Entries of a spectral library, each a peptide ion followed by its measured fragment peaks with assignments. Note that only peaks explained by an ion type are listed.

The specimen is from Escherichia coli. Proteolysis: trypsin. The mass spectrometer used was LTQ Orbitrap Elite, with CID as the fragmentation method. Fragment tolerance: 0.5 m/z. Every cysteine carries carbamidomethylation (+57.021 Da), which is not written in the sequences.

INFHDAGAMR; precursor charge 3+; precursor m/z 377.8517
109.9 11 imm H
175.1 79 y1
228.0 43 b2
288.0 84 y2-H2O
306.1 31 y2
452.8 83 y8^2
479.2 15 b9^2
509.8 100 y9^2
Confidence: confident

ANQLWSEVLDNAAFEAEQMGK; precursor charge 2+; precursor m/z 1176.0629
463.4 48 y4
464.2 14 y4 M+1
774.3 17 y7-H2O
792.5 47 y7
928.4 58 b8
939.6 78 y8
1010.5 65 y9
1011.5 52 y9 M+1
1024.6 60 b9-NH3
1041.4 19 b9
1081.5 21 y10
1156.6 18 b10
1270.6 17 b11
1310.5 100 y12
1311.6 51 y12 M+1
1341.8 23 b12
1342.8 23 b12 M+1
1423.7 76 y13
1424.6 47 y13 M+1
1522.8 26 y14
1651.8 22 y15
1652.9 27 y15 M+1
1671.8 18 b15-NH3
1759.8 35 b16
1924.7 19 y17
Confidence: confident

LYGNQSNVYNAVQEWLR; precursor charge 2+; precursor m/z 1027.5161
448.3 9 b4
474.4 17 y3
475.6 6 y3 M+1
576.4 13 b5
603.3 34 y4
731.4 72 y5
732.4 38 y5 M+1
760.5 11 b7-NH3
830.6 23 y6
831.6 14 y6 M+1
858.6 8 b8-H2O
859.4 31 b8-NH3
860.5 17 b8-NH3 M+1
876.5 22 b8
877.4 9 b8 M+1
901.5 33 y7
1015.7 51 y8
1016.7 24 y8 M+1
1161.6 11 y9-NH3
1162.7 8 y9-NH3 M+1
1178.6 100 y9
1179.6 65 y9 M+1
1224.8 8 b11
1277.7 25 y10
1278.8 13 y10 M+1
1323.8 15 b12
1324.7 14 b12 M+1
1391.7 16 y11
1478.7 32 y12
1479.6 17 y12 M+1
1606.8 8 y13
Confidence: confident